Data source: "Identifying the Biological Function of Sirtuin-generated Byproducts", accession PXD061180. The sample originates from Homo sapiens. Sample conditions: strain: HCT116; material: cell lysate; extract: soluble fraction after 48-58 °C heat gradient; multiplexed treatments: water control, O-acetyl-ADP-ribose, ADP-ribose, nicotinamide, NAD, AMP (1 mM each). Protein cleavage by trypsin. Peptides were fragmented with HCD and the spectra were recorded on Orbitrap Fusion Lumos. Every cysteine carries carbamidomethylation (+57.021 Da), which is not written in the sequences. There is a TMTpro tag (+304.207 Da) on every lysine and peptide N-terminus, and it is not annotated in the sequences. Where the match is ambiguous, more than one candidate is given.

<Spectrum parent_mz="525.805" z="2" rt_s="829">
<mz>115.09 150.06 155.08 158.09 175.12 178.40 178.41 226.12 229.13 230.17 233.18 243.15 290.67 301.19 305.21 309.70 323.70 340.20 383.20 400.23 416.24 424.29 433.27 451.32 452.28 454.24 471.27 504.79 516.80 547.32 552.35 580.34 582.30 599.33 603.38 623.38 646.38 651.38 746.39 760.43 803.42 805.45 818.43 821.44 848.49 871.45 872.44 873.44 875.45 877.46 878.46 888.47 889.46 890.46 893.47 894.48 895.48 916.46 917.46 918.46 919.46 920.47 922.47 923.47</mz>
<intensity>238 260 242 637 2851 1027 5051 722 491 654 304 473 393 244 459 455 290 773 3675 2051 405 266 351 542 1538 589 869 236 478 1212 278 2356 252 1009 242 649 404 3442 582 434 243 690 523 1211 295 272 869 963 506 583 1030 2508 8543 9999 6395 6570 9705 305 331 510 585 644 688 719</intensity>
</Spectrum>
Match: FQAPGAR (secure)
Calculated monoisotopic mass: 1049.5943 Da
Source protein: Aldehyde dehydrogenase family 16 member A1 (ALDH16A1, Q8IZ83)
Residues: 536-542
Stretches of unproven order: P4-G5
Peak assignments: 158.09 (y1-NH3); 175.12 (y1); 226.12 (int. APG); 229.13 (y2-NH3); 305.21 (tag ion); 383.20 (y4-NH3); 400.23 (y4); 424.29 (a1); 452.28 (b1); 454.24 (y5-NH3); 471.27 (y5); 516.80 (p-H2O 2+); 552.35 (a2); 580.34 (b2); 582.30 (y6-NH3); 599.33 (y6); 623.38 (a3); 651.38 (b3); 805.45 (b5)